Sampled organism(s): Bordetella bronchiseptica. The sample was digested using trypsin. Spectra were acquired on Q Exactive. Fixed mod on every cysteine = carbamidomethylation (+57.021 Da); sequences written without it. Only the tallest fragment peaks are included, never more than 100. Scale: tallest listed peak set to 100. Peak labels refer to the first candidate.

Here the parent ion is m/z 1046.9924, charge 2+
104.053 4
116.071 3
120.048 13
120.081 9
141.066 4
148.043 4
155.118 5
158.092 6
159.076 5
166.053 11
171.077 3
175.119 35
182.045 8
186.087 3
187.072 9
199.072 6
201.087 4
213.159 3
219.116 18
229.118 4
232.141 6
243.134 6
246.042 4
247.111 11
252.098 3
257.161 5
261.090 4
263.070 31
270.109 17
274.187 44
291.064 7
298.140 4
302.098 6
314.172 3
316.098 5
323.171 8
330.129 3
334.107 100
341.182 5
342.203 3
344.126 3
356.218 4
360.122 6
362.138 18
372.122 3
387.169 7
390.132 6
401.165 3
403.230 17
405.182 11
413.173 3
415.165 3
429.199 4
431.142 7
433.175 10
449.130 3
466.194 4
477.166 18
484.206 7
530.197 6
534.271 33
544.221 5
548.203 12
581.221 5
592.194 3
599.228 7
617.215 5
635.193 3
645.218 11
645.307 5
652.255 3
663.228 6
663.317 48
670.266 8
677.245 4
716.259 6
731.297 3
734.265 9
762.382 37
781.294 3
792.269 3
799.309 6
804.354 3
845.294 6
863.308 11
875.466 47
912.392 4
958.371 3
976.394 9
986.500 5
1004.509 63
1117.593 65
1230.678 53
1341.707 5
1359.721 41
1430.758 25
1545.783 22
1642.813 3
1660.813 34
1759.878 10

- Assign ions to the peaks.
  175.119 y1; 274.187 y2; 403.230 y3; 534.271 y4; 663.317 y5; 762.382 y6; 875.466 y7; 1004.509 y8; 1117.593 y9; 1230.678 y10; 1359.721 y11; 1430.758 y12; 1545.783 y13; 1660.813 y14; 1759.878 y15; 187.072 b2; 334.107 b3; 433.175 b4; 548.203 b5; 663.228 b6; 734.265 b7; 863.308 b8; 976.394 b9; 158.092 y1-NH3; 257.161 y2-NH3; 645.307 y5-H2O; 986.500 y8-H2O; 1341.707 y11-H2O; 1642.813 y14-H2O; 270.109 b3-CH4SO; 316.098 b3-H2O; 415.165 b4-H2O; 484.206 b5-CH4SO; 530.197 b5-H2O; 599.228 b6-CH4SO; 645.218 b6-H2O; 670.266 b7-CH4SO; 716.259 b7-H2O; 799.309 b8-CH4SO; 845.294 b8-H2O; 912.392 b9-CH4SO; 159.076 a2; 405.182 a4; 201.087 int(AE); 213.159 int(LV); 219.116 int(M(ox)V-CO); 229.118 int(VE); 243.134 int(EL); 247.111 int(M(ox)V); 261.090 int(EM); 263.070 int(DM(ox)); 302.098 int(DDA); 314.172 int(AEL); 330.129 int(VDD); 342.203 int(ELV); 356.218 int(ELL); 362.138 int(DM(ox)V); 372.122 int(EME-H2O); 390.132 int(EME); 401.165 int(VDDA); 429.199 int(DAEL); 431.142 int(DDAE); 477.166 int(DM(ox)VD); 104.053 imm. M

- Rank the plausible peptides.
  ADM(ox)VDDAELLELVEMEVR (very strong, 99%)

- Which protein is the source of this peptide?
  Elongation factor Tu (tuf1, Q79G84), residues 138 to 155.

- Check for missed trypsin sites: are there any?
  No.

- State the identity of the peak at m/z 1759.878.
  m/z 1759.878 is assigned as y15, that is, the last 15 residues (VDDAELLELVEMEVR), charge 1+.